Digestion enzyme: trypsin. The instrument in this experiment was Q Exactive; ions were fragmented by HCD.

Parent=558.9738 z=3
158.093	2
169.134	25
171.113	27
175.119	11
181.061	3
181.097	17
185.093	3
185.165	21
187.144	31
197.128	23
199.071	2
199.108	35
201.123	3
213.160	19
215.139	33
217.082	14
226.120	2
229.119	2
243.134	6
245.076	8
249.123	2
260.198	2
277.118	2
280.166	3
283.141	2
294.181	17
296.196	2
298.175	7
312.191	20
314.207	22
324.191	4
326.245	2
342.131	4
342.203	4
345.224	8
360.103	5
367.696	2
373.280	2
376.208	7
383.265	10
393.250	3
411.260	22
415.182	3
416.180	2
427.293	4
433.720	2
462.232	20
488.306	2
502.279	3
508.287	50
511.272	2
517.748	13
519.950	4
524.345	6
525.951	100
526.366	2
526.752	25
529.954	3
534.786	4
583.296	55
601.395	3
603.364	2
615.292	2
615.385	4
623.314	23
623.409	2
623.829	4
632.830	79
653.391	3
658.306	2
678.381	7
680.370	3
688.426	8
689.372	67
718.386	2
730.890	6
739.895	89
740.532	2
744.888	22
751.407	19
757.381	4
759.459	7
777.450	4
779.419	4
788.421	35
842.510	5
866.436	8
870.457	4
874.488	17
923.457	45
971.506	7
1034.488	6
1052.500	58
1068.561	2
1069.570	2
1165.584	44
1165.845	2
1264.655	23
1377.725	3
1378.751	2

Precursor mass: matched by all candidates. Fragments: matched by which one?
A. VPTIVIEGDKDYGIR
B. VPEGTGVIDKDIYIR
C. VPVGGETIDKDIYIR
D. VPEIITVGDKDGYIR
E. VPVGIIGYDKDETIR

Choice A (VPTIVIEGDKDYGIR).

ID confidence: 99%
Ion assignments: 525.951 y14^3 | 739.895 y13^2 | 632.830 y11^2 | 689.372 y12^2 | 1052.500 y9 | 583.296 y10^2 | 508.287 y4 | 923.457 y8 | 1165.584 y10 | 788.421 y14^2 | 199.108 internal-PT | 215.139 internal-TI | 187.144 internal-TI-28 | 171.113 internal-GI | 526.752 y9^2 | 169.134 a2 | 623.314 y5 | 197.128 b2 | 1264.655 y11 | 314.207 internal-TIV | 411.260 b4 | 185.165 internal-IV-28 | 312.191 internal-PTI | 462.232 y8^2 | 213.160 internal-IV | 751.407 y6 | 294.181 internal-PTI-18 | 181.097 internal-PT-18 | 517.748 y9-18^2 | 175.119 y1 | 383.265 a4 | 345.224 y3 | 866.436 y7 | 298.175 b3 | 376.208 y6^2 | 524.345 internal-PTIVI | 243.134 internal-IE | 730.890 y13-18^2 | 1034.488 y9-18 | 324.191 internal-VIE-18 | 342.203 internal-VIE | 779.419 y14-18^2 | 427.293 internal-TIVI | 623.829 y11-18^2 | 393.250 b4-18 | 680.370 y12-18^2 | 415.182 internal-IEGD | 1377.725 y12 | 280.166 b3-18 | 367.696 y6-17^2 | 433.720 y7^2 | 296.196 internal-TIV-18 | 623.409 b6 | 416.180 internal-GDKD | 326.245 internal-IVI | 158.093 y1-17